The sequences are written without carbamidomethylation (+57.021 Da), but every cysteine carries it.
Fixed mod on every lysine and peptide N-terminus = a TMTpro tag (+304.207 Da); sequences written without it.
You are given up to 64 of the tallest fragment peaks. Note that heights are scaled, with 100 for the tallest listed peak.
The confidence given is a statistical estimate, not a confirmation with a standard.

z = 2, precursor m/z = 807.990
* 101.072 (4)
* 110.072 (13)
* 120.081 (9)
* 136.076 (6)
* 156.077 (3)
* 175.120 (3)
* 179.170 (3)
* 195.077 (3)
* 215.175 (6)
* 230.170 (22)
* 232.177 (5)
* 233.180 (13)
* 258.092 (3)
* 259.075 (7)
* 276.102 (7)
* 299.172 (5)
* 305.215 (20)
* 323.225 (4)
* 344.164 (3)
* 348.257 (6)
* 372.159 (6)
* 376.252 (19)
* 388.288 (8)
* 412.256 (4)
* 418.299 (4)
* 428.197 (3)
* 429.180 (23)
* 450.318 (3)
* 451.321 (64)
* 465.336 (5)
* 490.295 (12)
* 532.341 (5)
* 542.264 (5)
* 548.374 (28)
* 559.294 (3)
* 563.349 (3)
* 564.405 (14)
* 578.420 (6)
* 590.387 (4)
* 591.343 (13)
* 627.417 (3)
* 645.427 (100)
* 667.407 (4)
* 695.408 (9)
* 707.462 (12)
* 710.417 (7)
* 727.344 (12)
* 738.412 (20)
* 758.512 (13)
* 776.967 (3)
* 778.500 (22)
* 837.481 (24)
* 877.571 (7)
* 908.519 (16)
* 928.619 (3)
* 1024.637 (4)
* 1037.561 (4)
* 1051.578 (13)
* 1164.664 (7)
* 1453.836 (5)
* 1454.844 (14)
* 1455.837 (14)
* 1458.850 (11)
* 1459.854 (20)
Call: ANTFVAE[Methyl]LK
Conf.: 90%
Other candidates: nothing close
PTMs: methylation on E7
Formula: C62[13C]14H125N13[15N]4O20
Matched intensity: 41%
Cleavages seen: 8 of 8
Protein: Malate dehydrogenase, mitochondrial (MDH2, P40926)
Organism: Homo sapiens
Neutral mass: 1613.965 Da
Peak labels:
120.081 → F immonium
305.215 → whole tag
348.257 → a1
376.252 → b1
451.321 → y1
490.295 → b2
563.349 → y7(2+)
564.405 → y2
591.343 → b3
707.462 → y3
710.417 → a4
738.412 → b4
778.500 → y4
837.481 → b5
877.571 → y5
908.519 → b6
1024.637 → y6
1051.578 → b7
1164.664 → b8

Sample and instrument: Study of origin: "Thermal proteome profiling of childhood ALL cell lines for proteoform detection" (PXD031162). Source organism: Homo sapiens. Sample conditions: material: cells; health: childhood B cell precursor acute lymphoblastic leukemia; extract: soluble protein after heat treatment; fraction: 55. Digested with trypsin. Fragment spectra were generated by HCD and measured on Q Exactive HF.